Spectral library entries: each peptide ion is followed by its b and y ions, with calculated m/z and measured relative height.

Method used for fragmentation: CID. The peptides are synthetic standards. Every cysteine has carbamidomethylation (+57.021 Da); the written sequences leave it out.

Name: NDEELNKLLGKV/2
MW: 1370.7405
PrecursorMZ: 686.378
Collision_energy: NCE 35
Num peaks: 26
230.077 11 b2
246.181 7 y2
303.203 31 y3
359.120 17 b3
416.287 25 y4
442.800 4 y8++
488.162 22 b4
507.321 5 y9++
529.371 24 y5
535.280 1 b9++
563.791 15 b10++
571.843 84 y10++
601.246 11 b5
627.838 14 b11++
629.356 17 y11++
657.466 16 y6
715.289 8 b6
771.509 35 y7
843.384 10 b7
884.593 39 y8
956.468 44 b8
1013.635 30 y9
1069.552 100 b9
1126.574 34 b10
1142.678 12 y10
1254.669 2 b11

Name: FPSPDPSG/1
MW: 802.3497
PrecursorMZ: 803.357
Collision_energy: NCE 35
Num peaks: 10
245.128 2 b2
260.124 19 y3
332.160 9 b3
375.151 3 y4
429.213 2 b4
472.204 31 y5
544.240 100 b5
559.236 15 y6
656.289 9 y7
728.325 6 b7

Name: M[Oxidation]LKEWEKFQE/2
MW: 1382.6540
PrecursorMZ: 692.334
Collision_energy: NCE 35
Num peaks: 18
261.127 22 b2
276.119 48 y2
389.222 15 b3
423.187 26 y3
481.244 7 b7++
518.264 33 b4
551.282 67 y4
554.778 19 b8++
562.275 41 y8++
618.808 100 b9++
680.325 37 y5
704.344 19 b5
833.386 44 b6
866.404 48 y6
961.481 44 b7
995.447 70 y7
1108.550 33 b8
1123.542 30 y8

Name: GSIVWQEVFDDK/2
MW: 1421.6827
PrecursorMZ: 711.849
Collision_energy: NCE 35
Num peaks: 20
258.145 10 b3
262.140 9 y2
357.213 21 b4
377.167 21 y3
524.235 48 y4
533.746 4 y8++
543.293 18 b5
583.280 7 y9++
623.304 17 y5
639.822 15 y10++
671.351 11 b6
752.346 35 y6
800.394 8 b7
880.405 45 y7
899.462 21 b8
1046.531 13 b9
1066.484 100 y8
1161.557 9 b10
1165.552 29 y9
1276.584 5 b11

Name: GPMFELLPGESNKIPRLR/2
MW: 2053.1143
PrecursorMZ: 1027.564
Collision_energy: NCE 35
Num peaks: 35
433.190 3 b4
444.304 3 y3
541.357 26 y4
562.233 6 b5
633.867 35 y11++
654.441 10 y5
675.317 25 b6
690.410 17 y12++
746.952 75 y13++
782.536 13 y6
788.401 25 b7
811.473 9 y14++
883.967 4 b16++
885.454 40 b8
896.579 9 y7
940.509 6 b17++
942.475 8 b9
950.527 52 y16++
983.611 65 y8
999.054 10 y17++
1071.518 13 b10
1112.653 12 y9
1158.550 3 b11
1169.675 6 y10
1266.728 100 y11
1272.593 3 b12
1379.812 12 y12
1400.688 4 b13
1492.896 5 y13
1513.772 19 b14
1621.938 1 y14
1766.926 4 b16
1769.007 4 y15
1880.010 14 b17
1900.047 4 y16

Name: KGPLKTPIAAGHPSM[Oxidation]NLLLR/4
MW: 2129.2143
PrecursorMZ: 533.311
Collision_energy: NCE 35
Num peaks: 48
175.119 3 y1
288.203 3 y2
313.205 2 b6++
361.732 2 b7++
366.203 1 y9+++
385.210 2 y10+++
388.228 1 y6++
396.261 7 b4
401.287 10 y3
418.274 14 b8++
431.744 2 y7++
432.568 2 y12+++
452.598 7 b14+++
453.792 4 b9++
470.262 2 y13+++
480.271 84 y8++
489.311 3 b10++
501.610 4 b15+++
502.613 55 y14+++
514.371 5 y4
517.821 31 b11++
524.355 43 b5
536.296 5 y15+++
539.624 4 b16+++
548.800 3 y9++
577.311 18 y10++
578.994 3 y16+++
586.351 24 b12++
612.830 9 y11++
616.689 7 y17+++
625.403 8 b6
628.414 6 y5
634.877 2 b13++
648.348 73 y12++
652.708 2 b19+++
668.047 100 y19+++
678.393 2 b14++
704.890 9 y13++
722.456 2 b7
751.911 1 b15++
753.417 29 y14++
775.449 5 y6
803.940 7 y15++
808.932 3 b16++
835.540 4 b8
862.482 2 y7
865.475 2 b17++
959.534 9 y8

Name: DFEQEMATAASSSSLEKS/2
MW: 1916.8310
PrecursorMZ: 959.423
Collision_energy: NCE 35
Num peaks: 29
363.187 7 y3
476.271 10 y4
520.204 5 b4
563.304 17 y5
649.246 19 b5
650.336 24 y6
699.824 5 y14++
737.368 48 y7
763.854 10 y15++
780.287 29 b6
824.400 100 y8
828.375 10 y16++
851.324 50 b7
895.437 98 y9
901.909 12 y17++
906.901 62 b17++
966.474 24 y10
1023.409 38 b9
1067.521 67 y11
1094.446 62 b10
1138.559 45 y12
1181.478 24 b11
1268.510 2 b12
1269.599 29 y13
1355.542 7 b13
1398.642 12 y14
1526.700 2 y15
1555.658 5 b15
1684.701 31 b16

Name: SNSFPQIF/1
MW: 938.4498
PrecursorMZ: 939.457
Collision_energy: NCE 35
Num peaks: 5
504.282 100 y4
651.350 10 y5
661.294 6 b6
738.382 11 y6
774.378 67 b7

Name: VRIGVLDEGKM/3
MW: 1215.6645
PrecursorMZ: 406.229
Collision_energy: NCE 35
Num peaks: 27
128.592 7 b2++
150.058 11 y1
185.134 4 b3++
213.645 3 b4++
232.612 4 y4++
256.177 8 b2
263.179 14 b5++
278.153 4 y2
290.126 50 y5++
319.721 83 b6++
335.175 32 y3
346.668 76 y6++
369.261 15 b3
377.235 55 b7++
396.202 4 y7++
426.282 6 b4
441.756 34 b8++
464.217 37 y4
470.267 2 b9++
481.255 9 y9++
525.351 86 b5
534.314 46 b10++
559.305 4 y10++
579.244 100 y5
638.435 32 b6
692.328 8 y6
753.462 4 b7

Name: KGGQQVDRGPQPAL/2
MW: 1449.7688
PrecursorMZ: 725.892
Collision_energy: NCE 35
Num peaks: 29
243.145 1 b3
300.192 30 y3
371.204 4 b4
428.250 1 y4
435.233 1 b8++
463.744 2 b9++
499.262 4 b5
512.270 8 b10++
525.303 4 y5
576.299 100 b11++
582.325 7 y6
598.331 11 b6
604.823 5 y11++
624.826 13 b12++
633.333 2 y12++
660.344 85 b13++
661.844 11 y13++
713.358 44 b7
738.426 64 y7
853.453 40 y8
869.459 19 b8
926.480 10 b9
952.521 29 y9
1023.533 29 b10
1080.580 16 y10
1151.592 66 b11
1208.638 3 y11
1265.660 10 y12
1322.681 27 y13